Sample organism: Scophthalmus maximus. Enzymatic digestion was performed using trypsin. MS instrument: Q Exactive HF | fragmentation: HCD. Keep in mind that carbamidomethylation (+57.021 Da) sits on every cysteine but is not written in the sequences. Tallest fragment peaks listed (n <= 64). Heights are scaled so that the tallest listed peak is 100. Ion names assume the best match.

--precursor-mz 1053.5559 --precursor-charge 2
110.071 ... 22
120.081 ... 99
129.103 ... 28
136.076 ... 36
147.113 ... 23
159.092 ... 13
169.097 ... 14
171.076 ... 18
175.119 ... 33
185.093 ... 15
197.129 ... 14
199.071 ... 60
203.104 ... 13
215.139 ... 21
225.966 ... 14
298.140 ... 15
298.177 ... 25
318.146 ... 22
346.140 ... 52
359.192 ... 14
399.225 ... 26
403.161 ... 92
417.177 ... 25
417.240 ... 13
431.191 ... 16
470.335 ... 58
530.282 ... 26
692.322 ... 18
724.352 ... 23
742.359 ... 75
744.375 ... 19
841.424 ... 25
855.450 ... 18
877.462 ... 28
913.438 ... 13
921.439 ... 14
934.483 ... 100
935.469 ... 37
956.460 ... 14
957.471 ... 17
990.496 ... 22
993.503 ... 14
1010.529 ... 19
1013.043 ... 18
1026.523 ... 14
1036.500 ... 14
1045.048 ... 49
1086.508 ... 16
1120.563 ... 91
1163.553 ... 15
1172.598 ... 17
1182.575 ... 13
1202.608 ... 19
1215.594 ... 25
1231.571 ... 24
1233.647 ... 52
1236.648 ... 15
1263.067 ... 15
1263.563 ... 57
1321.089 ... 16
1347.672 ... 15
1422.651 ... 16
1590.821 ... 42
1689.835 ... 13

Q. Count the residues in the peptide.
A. The peptide has 18 residues.

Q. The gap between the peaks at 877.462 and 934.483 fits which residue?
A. Measured gap 57.021 versus residue mass 57.021: a match to glycine (G).

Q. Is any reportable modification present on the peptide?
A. Modifications to report: none.

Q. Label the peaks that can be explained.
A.
m/z 147.11: y1+ +K
m/z 470.34: y4+ +PLL
m/z 877.46: y7+ +YED
m/z 934.48: y8+ +G
m/z 1120.56: y9+ +W
m/z 1233.65: y10+ +L
m/z 1590.82: y13+ +DEL
m/z 203.10: b2+ +TT
m/z 417.24: b4+ +LT
m/z 1172.60: b10+
m/z 129.10: y1-H2O+
m/z 185.09: b2-H2O+
m/z 298.18: b3-H2O+
m/z 399.23: b4-H2O+
m/z 742.36: b7-H2O+
m/z 855.45: b8-H2O+
m/z 1045.05: p-NH3++
m/z 136.08: Y immonium
m/z 159.09: W immonium

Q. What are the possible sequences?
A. TTLTVDELLWGYEDPLLK - 0.99